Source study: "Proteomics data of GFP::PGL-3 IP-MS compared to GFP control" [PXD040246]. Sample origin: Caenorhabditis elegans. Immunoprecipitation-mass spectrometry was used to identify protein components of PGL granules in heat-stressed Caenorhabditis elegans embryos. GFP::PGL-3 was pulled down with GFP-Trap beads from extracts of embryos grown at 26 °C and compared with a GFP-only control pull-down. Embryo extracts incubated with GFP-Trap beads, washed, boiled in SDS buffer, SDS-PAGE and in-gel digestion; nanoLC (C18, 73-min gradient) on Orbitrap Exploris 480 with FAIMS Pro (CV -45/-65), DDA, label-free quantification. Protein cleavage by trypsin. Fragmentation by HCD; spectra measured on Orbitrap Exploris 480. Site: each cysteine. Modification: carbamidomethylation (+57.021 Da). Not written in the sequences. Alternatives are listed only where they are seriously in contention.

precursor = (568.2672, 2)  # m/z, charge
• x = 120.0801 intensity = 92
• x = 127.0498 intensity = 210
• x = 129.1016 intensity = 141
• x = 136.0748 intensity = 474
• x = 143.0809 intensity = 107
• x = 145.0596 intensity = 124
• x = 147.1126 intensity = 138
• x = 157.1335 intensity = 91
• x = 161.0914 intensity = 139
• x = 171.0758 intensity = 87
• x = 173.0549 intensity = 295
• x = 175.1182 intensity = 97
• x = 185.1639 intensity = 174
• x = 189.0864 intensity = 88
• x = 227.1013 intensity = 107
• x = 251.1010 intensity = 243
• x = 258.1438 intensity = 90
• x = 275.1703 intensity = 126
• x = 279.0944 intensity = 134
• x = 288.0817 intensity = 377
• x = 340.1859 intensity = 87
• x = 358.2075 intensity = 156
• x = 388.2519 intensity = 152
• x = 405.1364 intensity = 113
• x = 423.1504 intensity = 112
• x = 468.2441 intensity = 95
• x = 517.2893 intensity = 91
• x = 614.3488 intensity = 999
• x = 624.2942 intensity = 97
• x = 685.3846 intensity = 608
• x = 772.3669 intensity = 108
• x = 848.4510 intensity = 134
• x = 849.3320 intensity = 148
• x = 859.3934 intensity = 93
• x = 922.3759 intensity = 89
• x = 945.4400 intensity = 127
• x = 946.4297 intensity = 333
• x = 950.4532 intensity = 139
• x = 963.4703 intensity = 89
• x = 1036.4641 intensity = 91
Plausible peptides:
#1 GDDYAPELQK (confidence 99%)
Calculated monoisotopic mass: 1134.5193 Da
Precursor mass error: +0.5 ppm
Intensity explained: 63%
Cleavages seen: 8 of 9
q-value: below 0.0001
Order not fixed by the main ion series: G1-D2
Peaks accounted for:
• x = 120.0801 intensity = 92 ann = unassigned
• x = 127.0498 intensity = 210 ann = unassigned
• x = 129.1016 intensity = 141 ann = y1-H2O
• x = 136.0748 intensity = 474 ann = Imm-Y
• x = 143.0809 intensity = 107 ann = unassigned
• x = 145.0596 intensity = 124 ann = a2
• x = 147.1126 intensity = 138 ann = y1
• x = 157.1335 intensity = 91 ann = unassigned
• x = 161.0914 intensity = 139 ann = unassigned
• x = 171.0758 intensity = 87 ann = unassigned
• x = 173.0549 intensity = 295 ann = b2
• x = 175.1182 intensity = 97 ann = unassigned
• x = 185.1639 intensity = 174 ann = unassigned
• x = 189.0864 intensity = 88 ann = unassigned
• x = 227.1013 intensity = 107 ann = internal PE
• x = 251.1010 intensity = 243 ann = internal DY-CO
• x = 258.1438 intensity = 90 ann = y2-NH3
• x = 275.1703 intensity = 126 ann = y2
• x = 279.0944 intensity = 134 ann = internal DY
• x = 288.0817 intensity = 377 ann = b3
• x = 340.1859 intensity = 87 ann = internal PEL
• x = 358.2075 intensity = 156 ann = unassigned
• x = 388.2519 intensity = 152 ann = y3
• x = 405.1364 intensity = 113 ann = unassigned
• x = 423.1504 intensity = 112 ann = unassigned
• x = 468.2441 intensity = 95 ann = internal PELQ
• x = 517.2893 intensity = 91 ann = y4
• x = 614.3488 intensity = 999 ann = y5
• x = 624.2942 intensity = 97 ann = unassigned
• x = 685.3846 intensity = 608 ann = y6
• x = 772.3669 intensity = 108 ann = unassigned
• x = 848.4510 intensity = 134 ann = y7
• x = 849.3320 intensity = 148 ann = unassigned
• x = 859.3934 intensity = 93 ann = unassigned
• x = 922.3759 intensity = 89 ann = unassigned
• x = 945.4400 intensity = 127 ann = unassigned
• x = 946.4297 intensity = 333 ann = unassigned
• x = 950.4532 intensity = 139 ann = unassigned
• x = 963.4703 intensity = 89 ann = y8
• x = 1036.4641 intensity = 91 ann = unassigned